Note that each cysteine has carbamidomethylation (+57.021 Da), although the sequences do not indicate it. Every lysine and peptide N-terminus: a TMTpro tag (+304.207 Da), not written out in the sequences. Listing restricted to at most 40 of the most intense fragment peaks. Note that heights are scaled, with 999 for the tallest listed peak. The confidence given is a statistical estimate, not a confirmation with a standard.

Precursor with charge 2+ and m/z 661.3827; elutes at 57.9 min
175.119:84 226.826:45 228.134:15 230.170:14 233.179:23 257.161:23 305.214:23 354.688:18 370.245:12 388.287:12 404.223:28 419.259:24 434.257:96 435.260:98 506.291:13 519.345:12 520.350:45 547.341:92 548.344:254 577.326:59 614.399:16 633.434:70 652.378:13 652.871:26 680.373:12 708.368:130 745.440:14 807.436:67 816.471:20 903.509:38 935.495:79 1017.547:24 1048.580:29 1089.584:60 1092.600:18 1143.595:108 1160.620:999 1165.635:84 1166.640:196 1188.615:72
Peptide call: NSAMVQLVR
Chance of being right: 0.99
Other possibilities: none
Mods: only the fixed ones
Chemical formula: C50[13C]7H101N15[15N]2O16S
Error: +0.0 ppm
Backbone bonds with an ion: 8 of 8
Protein match: Bdellovibrio beta-sandwich domain-containing protein (Bd1859, Q6MLZ4)
Taxon: Bdellovibrio bacteriovorus
Measured neutral mass: 1320.751 Da
Stretches of unproven order: none
Peaks accounted for: b4 708.368, y1 175.119, b6 935.495, b5 807.436, b3 577.326, y8 903.509, b7 1048.580, precursor-17^2+ 652.871, b1 419.259, whole tag 305.214, y2-17 257.161, y7 816.471, y5 614.399, y6 745.440, precursor-18^2+ 652.378, b2 506.291, y3-17 370.245, a4 680.373

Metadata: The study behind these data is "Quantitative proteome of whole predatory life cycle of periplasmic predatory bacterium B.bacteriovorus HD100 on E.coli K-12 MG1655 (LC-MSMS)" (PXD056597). Sampled organism(s): Bdellovibrio bacteriovorus HD100. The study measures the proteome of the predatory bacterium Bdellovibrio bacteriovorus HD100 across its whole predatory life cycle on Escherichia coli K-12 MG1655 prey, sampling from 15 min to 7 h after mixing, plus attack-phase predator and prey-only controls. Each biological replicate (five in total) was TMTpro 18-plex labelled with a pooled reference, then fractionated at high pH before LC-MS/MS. The sample: strain: HD100 and K-12 MG1655; material: cell pellet; genotype: wild type; medium: Ca/HEPES buffer. The peptides result from digestion with trypsin. Measurements were performed with Orbitrap Fusion Lumos as the instrument.